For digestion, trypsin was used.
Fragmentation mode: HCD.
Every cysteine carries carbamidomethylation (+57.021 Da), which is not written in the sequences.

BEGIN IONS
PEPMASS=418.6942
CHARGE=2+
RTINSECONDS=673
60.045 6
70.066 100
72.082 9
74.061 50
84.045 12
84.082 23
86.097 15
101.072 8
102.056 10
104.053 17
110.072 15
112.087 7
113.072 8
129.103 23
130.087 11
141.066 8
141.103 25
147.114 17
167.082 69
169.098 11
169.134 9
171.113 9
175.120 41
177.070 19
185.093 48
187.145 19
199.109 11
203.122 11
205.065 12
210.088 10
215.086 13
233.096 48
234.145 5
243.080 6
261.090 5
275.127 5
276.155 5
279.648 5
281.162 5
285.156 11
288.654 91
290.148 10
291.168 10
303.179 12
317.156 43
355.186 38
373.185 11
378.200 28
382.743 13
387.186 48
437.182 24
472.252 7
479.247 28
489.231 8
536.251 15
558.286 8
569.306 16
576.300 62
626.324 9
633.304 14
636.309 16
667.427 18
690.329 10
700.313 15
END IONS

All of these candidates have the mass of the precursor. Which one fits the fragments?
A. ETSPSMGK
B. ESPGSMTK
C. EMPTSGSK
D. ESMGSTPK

Answer: C, EMPTSGSK.

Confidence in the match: 0.99
Ion assignments: 70.066 imm P | 288.654 y6++ | 576.300 y6 | 74.061 imm T | 233.096 a2 | 378.200 y4 | 479.247 y5 | 84.082 imm K-NH3 | 129.103 y1-H2O | 147.114 y1 | 104.053 imm M | 84.045 imm E-H2O | 130.087 y1-NH3 | 291.168 y3 | 102.056 a1 | 558.286 y6-H2O | 60.045 imm S | 243.080 b2-H2O | 261.090 b2 | 279.648 y6-H2O++ | 234.145 y2
Likely also present: M[Oxidation]GPVM[Oxidation]DR, 2+, precursor 419.18. Ions: 175.120 y1 | 205.065 b2 | 290.148 y2 | 437.182 y3 | 536.251 y4 | 633.304 y5 | 690.329 y6